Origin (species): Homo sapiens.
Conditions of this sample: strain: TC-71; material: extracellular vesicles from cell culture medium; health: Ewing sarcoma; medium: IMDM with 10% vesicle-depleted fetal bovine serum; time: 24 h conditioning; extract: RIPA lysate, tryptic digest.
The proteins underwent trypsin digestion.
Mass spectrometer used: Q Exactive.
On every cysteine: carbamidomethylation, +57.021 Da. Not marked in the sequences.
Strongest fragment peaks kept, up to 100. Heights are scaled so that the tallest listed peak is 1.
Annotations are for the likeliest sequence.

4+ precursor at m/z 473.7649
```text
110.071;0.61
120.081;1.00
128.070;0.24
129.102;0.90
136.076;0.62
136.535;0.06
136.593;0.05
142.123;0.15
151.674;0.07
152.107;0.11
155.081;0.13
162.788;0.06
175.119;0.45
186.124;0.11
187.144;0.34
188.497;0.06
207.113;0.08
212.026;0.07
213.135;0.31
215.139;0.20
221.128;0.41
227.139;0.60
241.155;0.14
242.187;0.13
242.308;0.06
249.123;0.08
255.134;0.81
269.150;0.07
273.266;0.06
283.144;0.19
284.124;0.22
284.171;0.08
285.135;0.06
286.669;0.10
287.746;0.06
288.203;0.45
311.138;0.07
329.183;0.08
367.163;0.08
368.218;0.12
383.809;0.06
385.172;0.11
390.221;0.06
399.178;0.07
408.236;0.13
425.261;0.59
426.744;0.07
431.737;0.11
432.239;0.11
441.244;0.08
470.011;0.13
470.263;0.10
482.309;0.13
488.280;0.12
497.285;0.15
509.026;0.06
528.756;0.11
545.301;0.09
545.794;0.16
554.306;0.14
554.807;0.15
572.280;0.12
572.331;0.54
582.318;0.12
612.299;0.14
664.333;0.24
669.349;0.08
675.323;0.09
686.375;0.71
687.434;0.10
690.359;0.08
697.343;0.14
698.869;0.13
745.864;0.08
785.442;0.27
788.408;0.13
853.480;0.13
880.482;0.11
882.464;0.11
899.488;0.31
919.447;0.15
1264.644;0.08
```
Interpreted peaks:
110.071 → Imm-H
120.081 → Imm-F
155.081 → internal PG
175.119 → y1
187.144 → internal TL-CO
213.135 → y3 2+
215.139 → internal TL
227.139 → a2
242.187 → internal LK
255.134 → b2
284.124 → internal PGE
285.135 → internal FH
286.669 → y4 2+
288.203 → y2
329.183 → internal TLN
368.218 → b3
385.172 → internal PGET
390.221 → b7 2+
399.178 → internal NFH
408.236 → y3-NH3
425.261 → y3
431.737 → b8-H2O 2+
432.239 → b8-H2O 2+ iso1
441.244 → internal LNVN
488.280 → b9-H2O 2+
497.285 → b9 2+
545.301 → b10-H2O 2+
545.794 → b10-NH3 2+
554.306 → b10 2+
554.807 → b10 2+ iso1
572.331 → y4
612.299 → internal PGETLN
669.349 → y5-NH3
686.375 → y5
690.359 → y12-NH3 2+
698.869 → y12 2+
785.442 → y6
880.482 → b8
882.464 → y7-NH3
899.488 → y7
Rank 1: [Delta:H(2)C(2)]-VELKPGETLNVNFHLR (confidence 0.85)
Bond coverage: 12 of 15 | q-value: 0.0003 | Neutral mass: 1891.030 Da